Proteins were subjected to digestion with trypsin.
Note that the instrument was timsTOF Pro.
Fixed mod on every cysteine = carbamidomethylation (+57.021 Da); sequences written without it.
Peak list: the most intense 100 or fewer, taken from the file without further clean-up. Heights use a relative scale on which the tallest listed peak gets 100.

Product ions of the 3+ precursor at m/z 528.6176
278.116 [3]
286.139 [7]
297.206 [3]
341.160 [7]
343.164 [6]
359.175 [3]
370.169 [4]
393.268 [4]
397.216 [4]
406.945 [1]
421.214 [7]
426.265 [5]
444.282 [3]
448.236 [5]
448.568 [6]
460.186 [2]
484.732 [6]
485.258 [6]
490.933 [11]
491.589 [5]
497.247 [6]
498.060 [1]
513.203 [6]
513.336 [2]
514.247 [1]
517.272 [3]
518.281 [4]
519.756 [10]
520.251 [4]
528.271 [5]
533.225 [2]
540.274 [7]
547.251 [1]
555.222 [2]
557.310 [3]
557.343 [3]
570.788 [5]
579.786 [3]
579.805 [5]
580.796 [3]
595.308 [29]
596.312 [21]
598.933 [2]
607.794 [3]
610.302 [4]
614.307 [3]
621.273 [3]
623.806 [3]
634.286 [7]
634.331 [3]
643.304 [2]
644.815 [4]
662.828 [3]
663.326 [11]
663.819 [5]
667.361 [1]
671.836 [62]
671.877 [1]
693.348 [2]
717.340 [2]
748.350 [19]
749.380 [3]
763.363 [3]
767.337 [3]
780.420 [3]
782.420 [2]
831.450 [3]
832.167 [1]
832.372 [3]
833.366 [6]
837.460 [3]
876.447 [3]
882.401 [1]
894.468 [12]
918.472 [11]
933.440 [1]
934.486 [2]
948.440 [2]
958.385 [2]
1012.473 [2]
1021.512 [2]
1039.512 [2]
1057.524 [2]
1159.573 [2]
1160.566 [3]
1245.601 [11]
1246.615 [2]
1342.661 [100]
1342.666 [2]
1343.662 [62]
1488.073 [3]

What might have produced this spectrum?
IKPSTYNGKPTYSK
Confidence in the match: secure, 99%

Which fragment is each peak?
y12^2 at 671.836 | y5 at 595.308 | y5+i at 596.312 | y8 at 894.468 | y12-NH3^2 at 663.326 | y11 at 1245.601 | internal PST at 286.139 | y10-H2O^2 at 570.788 | b4 at 426.265 | y3 at 397.216 | y11-H2O^2 at 614.307 | y8-H2O at 876.447 | y10^2 at 579.786 | y7 at 780.420 | y12-H2O^2 at 662.828 | y9-H2O at 1039.512 | y12 at 1342.666 | y9 at 1057.524

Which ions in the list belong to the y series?
y3, y5, y7, y8, y9, y10, y11 and y12.

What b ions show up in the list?
b4.